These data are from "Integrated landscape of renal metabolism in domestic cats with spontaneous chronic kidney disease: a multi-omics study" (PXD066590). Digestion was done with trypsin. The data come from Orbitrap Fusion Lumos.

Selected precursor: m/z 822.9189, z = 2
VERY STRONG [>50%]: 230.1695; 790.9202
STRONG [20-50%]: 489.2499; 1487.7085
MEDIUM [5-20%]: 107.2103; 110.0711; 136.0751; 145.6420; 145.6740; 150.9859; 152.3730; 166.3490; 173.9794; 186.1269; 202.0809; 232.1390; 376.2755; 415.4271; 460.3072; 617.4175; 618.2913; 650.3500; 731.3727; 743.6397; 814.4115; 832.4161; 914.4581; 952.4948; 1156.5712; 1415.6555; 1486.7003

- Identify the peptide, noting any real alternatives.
  (+229.16)-SGDEITYNC(+57.02)K(+229.16) (very high, 99%)

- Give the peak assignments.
  136.0751	immonium Y
230.1695	intact tag
376.2755	y1
489.2499	b3
618.2913	b4
650.3500	y3
731.3727	b5
814.4115	parent-NH3++
832.4161	b6
914.4581	y5
1156.5712	y7

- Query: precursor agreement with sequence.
  The theoretical value, m/z 822.9188, yields a relative error of +0.1 ppm.